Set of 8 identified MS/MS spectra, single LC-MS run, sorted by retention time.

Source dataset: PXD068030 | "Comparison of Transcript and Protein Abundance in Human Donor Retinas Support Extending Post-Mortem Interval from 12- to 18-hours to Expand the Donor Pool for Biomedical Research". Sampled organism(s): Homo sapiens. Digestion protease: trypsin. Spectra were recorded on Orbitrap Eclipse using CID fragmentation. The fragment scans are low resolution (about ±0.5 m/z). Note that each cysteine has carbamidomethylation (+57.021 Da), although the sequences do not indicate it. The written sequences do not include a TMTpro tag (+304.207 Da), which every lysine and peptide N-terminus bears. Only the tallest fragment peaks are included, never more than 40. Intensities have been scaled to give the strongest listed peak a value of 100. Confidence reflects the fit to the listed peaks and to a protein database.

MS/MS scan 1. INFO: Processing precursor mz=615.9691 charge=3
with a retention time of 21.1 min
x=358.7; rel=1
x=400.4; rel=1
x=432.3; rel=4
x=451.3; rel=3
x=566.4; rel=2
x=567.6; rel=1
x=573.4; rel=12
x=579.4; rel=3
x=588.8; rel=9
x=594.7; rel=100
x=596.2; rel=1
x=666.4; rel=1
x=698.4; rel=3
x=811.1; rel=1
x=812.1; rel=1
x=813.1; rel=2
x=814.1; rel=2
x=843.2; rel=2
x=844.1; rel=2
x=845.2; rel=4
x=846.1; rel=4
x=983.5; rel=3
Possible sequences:
#1 QCM(ox)QDM(ox)HQK	90%
Molecular formula: C62[13C]14H126N18[15N]4O24S3
Calculated monoisotopic mass: 1844.8829 Da
Explained peaks: 451.3 is y1 | 579.4 is y2 | 432.3 is y4^2 | 983.5 is b5

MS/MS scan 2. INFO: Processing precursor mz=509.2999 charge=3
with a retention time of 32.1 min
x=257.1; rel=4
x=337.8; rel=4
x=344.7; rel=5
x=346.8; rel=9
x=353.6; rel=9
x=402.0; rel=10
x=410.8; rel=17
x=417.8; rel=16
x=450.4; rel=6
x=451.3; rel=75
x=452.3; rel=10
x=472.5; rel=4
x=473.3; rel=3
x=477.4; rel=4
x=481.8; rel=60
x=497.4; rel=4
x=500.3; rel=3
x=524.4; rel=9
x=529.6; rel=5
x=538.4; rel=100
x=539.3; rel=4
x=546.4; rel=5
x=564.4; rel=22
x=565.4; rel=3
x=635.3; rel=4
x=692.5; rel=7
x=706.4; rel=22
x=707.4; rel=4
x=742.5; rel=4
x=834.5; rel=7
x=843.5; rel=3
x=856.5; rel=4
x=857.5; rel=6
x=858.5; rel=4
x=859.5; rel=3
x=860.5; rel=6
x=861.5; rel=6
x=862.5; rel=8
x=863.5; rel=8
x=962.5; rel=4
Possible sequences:
#1 DNTAQQIK	99%
Molecular formula: C53[13C]14H114N14[15N]4O21
Calculated monoisotopic mass: 1524.8757 Da
Explained peaks: 451.3 is y1 | 564.4 is y2 | 692.5 is y3 | 346.8 is y3^2 | 410.8 is y4^2 | 635.3 is b3 | 706.4 is b4 | 353.6 is b4^2 | 834.5 is b5 | 417.8 is b5^2 | 962.5 is b6 | 481.8 is b6^2 | 538.4 is b7^2 | 546.4 is y2-H2O | 344.7 is b4-H2O^2 | 452.3 is y1+i | 565.4 is y2+i | 707.4 is b4+i

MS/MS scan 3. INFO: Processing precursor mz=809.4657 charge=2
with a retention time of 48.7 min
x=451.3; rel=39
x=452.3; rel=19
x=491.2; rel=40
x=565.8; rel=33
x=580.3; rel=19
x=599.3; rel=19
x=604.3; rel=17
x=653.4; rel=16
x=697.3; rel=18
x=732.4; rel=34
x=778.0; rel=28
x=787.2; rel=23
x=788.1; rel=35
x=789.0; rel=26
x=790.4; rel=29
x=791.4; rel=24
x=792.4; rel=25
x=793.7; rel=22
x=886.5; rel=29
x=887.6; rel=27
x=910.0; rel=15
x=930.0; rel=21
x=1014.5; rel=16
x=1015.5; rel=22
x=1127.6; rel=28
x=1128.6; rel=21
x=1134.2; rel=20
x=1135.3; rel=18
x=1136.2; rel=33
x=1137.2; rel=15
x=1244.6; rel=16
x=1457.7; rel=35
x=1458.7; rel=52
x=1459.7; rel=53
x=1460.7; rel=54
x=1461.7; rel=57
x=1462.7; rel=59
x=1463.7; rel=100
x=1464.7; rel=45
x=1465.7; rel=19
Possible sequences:
#1 GELQGQNVLTVR	90%
Molecular formula: C63[13C]7H121N19[15N]2O22
Calculated monoisotopic mass: 1616.9171 Da
Explained peaks: 886.5 is y8 | 1127.6 is y10 | 491.2 is b2 | 604.3 is b3 | 732.4 is b4 | 1014.5 is y9 or b7-NH3 | 1128.6 is y10+i

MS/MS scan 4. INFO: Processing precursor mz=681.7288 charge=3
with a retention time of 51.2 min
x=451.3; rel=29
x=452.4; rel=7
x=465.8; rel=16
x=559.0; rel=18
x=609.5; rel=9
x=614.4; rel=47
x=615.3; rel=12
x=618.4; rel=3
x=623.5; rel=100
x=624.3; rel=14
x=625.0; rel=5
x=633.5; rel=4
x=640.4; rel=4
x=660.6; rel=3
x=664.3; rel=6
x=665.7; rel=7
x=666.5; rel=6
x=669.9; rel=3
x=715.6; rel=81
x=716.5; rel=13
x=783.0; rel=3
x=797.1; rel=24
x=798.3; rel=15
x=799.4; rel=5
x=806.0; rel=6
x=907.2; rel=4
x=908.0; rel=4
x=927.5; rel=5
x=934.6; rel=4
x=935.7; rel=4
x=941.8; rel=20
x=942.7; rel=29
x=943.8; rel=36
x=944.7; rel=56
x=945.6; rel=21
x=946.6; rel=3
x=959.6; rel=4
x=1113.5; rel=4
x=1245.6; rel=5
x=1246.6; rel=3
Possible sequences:
#1 RQVLEGEEIAYK	90%
Molecular formula: C79[13C]14H153N19[15N]4O27
Calculated monoisotopic mass: 2042.1657 Da
Explained peaks: 451.3 is y1 | 614.4 is y2 | 927.5 is y5 | 1113.5 is y7 | 465.8 is b5^2 | 559.0 is b7^2 | 1245.6 is b8 | 623.5 is b8^2 | 715.6 is b10^2 | 797.1 is b11^2 | 783.0 is y11-H2O^2 | 452.4 is y1+i | 615.3 is y2+i | 1246.6 is b8+i

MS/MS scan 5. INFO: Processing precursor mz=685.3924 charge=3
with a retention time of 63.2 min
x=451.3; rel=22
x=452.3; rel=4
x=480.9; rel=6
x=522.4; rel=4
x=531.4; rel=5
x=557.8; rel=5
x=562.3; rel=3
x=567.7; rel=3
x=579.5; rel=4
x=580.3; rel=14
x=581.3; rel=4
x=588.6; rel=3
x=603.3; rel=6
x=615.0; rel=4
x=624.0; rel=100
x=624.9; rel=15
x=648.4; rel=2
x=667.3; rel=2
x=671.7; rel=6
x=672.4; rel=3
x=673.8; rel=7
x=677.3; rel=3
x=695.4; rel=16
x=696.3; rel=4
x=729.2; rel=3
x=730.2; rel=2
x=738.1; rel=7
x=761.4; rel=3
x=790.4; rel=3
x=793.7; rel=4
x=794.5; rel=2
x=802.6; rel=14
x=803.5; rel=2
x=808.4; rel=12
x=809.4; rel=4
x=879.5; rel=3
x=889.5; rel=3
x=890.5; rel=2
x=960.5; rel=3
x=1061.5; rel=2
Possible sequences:
#1 TIEIQATNALDEK	99%
Molecular formula: C77[13C]14H154N18[15N]4O30
Calculated monoisotopic mass: 2053.1552 Da
Explained peaks: 451.3 is y1 | 580.3 is y2 | 695.4 is y3 | 808.4 is y4 | 879.5 is y5 | 648.4 is b3 | 761.4 is b4 | 889.5 is b5 | 960.5 is b6 | 480.9 is b6^2 | 1061.5 is b7 | 531.4 is b7^2 | 624.0 is b9^2 | 738.1 is b11^2 | 802.6 is b12^2 | 562.3 is y2-H2O | 677.3 is y3-H2O | 790.4 is y4-H2O | 452.3 is y1+i | 581.3 is y2+i | 696.3 is y3+i | 809.4 is y4+i

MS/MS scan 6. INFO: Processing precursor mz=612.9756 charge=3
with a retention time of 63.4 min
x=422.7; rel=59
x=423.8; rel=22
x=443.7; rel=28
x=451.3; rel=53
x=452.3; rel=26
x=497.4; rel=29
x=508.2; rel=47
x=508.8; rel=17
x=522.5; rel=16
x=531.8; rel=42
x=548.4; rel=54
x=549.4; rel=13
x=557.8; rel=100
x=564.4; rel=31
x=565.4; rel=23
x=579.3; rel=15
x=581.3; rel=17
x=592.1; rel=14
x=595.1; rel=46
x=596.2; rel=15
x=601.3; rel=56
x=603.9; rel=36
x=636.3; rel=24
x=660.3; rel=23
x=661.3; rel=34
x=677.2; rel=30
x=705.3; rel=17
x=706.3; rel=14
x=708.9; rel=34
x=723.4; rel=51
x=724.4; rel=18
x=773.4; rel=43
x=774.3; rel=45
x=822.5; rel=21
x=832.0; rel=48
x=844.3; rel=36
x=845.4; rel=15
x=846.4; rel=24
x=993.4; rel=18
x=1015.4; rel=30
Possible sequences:
#1 TMDYAEVSNTFVR	90%
Molecular formula: C74[13C]7H126N18[15N]2O26S
Calculated monoisotopic mass: 1835.9048 Da
Explained peaks: 522.5 is y4 | 636.3 is y5 | 723.4 is y6 | 822.5 is y7 | 1015.4 is b6 | 508.2 is b6^2 | 557.8 is b7^2 | 601.3 is b8^2 | 708.9 is b10^2 | 832.0 is b12^2 | 773.4 is b11-H2O^2 | 724.4 is y6+i

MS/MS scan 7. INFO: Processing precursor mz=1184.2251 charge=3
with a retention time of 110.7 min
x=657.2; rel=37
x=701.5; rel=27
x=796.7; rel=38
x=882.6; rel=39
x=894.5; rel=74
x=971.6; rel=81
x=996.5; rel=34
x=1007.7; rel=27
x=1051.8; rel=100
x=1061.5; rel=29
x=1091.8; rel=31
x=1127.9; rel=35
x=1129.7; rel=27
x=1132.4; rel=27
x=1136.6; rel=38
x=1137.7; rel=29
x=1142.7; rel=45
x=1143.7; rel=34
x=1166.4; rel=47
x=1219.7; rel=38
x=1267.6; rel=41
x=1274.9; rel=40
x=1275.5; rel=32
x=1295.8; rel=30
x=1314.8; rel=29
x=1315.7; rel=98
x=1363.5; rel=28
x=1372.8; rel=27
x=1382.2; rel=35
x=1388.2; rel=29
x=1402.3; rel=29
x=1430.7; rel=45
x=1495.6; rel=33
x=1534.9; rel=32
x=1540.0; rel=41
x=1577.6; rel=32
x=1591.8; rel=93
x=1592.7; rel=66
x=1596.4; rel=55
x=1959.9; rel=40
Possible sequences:
#1 AGQSTEEEMYNNETAGPAFEEFLDLLGQR	90%
Molecular formula: C147[13C]7H233N37[15N]2O55S
Calculated monoisotopic mass: 3549.6530 Da
Explained peaks: 701.5 is y6 | 1219.7 is y10 | 1534.9 is y13 | 1591.8 is y14 | 796.7 is y14^2 | 882.6 is y16^2 | 1061.5 is y19^2 | 1142.7 is y20^2 | 1495.6 is y26^2 | 1007.7 is b7 | 1136.6 is b8 | 1267.6 is b9 | 1430.7 is b10 | 1959.9 is b15 | 1166.4 is b19^2 | 1295.8 is b21^2 | 1540.0 is b25^2 | 1596.4 is b26^2 | 971.6 is b15-H2O^2 | 1137.7 is b8+i | 1592.7 is y14+i

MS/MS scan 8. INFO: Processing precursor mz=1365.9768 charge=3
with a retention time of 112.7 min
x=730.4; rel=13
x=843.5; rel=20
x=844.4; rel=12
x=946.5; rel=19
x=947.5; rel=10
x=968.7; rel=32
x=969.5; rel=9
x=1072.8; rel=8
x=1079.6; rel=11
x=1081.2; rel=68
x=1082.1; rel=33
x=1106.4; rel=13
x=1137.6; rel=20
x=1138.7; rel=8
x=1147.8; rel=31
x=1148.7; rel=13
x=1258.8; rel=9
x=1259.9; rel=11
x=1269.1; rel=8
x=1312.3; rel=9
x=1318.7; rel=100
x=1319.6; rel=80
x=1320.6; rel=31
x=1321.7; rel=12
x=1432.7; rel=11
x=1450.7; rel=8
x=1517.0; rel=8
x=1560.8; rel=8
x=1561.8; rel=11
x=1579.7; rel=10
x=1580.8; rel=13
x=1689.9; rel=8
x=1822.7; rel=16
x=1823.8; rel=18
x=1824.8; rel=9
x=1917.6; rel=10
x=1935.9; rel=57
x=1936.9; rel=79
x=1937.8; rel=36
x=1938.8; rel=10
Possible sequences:
#1 TQCQAWEELEDQLPNFLEELPDCPCTLTQAR	90%
Molecular formula: C169[13C]7H272N44[15N]2O60S3
Calculated monoisotopic mass: 4094.8985 Da
Explained peaks: 946.5 is y8 | 1106.4 is y9 | 1318.7 is y11 | 1560.8 is y13 | 1689.9 is y14 | 1081.2 is y18^2 | 1137.6 is y19^2 | 1079.6 is b6 | 1450.7 is b9 | 1579.7 is b10 | 1822.7 is b12 | 1935.9 is b13 | 968.7 is b13^2 | 1147.8 is b16^2 | 1269.1 is b18^2 | 1072.8 is y18-NH3^2 | 1432.7 is b9-H2O | 1561.8 is b10-H2O | 1259.9 is b18-H2O^2 | 947.5 is y8+i | 1319.6 is y11+i | 1580.8 is b10+i | 1823.8 is b12+i | 1936.9 is b13+i